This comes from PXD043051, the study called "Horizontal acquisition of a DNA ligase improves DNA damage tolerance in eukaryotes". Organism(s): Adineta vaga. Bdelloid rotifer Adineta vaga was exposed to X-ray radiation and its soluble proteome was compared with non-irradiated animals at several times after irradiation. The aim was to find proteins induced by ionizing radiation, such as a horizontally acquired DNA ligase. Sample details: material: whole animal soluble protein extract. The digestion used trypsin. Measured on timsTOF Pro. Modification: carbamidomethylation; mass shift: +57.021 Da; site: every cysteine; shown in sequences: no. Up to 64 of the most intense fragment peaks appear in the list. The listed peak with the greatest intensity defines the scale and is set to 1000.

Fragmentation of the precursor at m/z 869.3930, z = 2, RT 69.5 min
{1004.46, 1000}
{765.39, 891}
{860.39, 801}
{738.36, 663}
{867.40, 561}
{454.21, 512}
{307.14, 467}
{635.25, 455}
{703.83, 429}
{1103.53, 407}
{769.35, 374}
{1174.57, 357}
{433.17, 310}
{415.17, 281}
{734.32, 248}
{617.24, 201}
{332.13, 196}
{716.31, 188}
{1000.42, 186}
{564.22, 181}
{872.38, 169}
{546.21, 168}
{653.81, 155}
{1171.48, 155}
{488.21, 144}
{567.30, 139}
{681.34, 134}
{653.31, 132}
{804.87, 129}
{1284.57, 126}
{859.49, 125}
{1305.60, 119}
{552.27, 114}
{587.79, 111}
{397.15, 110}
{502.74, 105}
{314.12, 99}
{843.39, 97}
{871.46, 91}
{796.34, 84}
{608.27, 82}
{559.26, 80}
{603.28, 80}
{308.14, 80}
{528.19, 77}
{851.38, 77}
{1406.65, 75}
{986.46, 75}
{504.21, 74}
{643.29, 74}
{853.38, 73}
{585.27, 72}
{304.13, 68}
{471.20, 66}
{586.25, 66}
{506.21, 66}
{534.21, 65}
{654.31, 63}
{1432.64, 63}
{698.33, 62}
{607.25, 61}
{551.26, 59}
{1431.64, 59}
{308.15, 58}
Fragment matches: 307.14 is y2+ +CK, 454.21 is y3+ +F, 567.30 is y4+ +I, 681.34 is y5+ +N, 738.36 is y6+ +G, 867.40 is y7+ +E, 1004.46 is y8+ +H, 502.74 is y8++, 1103.53 is y9+ +V, 552.27 is y9++, 1174.57 is y10+ +A, 587.79 is y10++, 1305.60 is y11+ +M, 653.31 is y11++, 1406.65 is y12+ +T, 703.83 is y12++, 769.35 is y13++ +M, 804.87 is y14++ +A, 332.13 is b3+ +EAM, 433.17 is b4+ +T, 564.22 is b5+ +M, 635.25 is b6+ +A, 734.32 is b7+ +V, 1000.42 is b9+ +HE, 1171.48 is b11+ +GN, 586.25 is b11++, 1284.57 is b12+ +I, 1431.64 is b13+ +F, 796.34 is b14++ +C, 986.46 is y8-H2O+, 314.12 is b3-H2O+, 415.17 is b4-H2O+, 546.21 is b5-H2O+, 617.24 is b6-H2O+, 853.38 is b8-H2O+, 304.13 is a3+, 607.25 is a6+, 860.39 is prec-H2O++, 653.81 is y11++ M+1, 1432.64 is b13+ M+1
Putative peptide: EAMTMAVHEGNIFCK [high]
PTMs: only the fixed ones
Chemical formula: C73H116N20O23S3
Theoretical neutral mass: 1736.7684 Da
Bonds covered: 14 of 14
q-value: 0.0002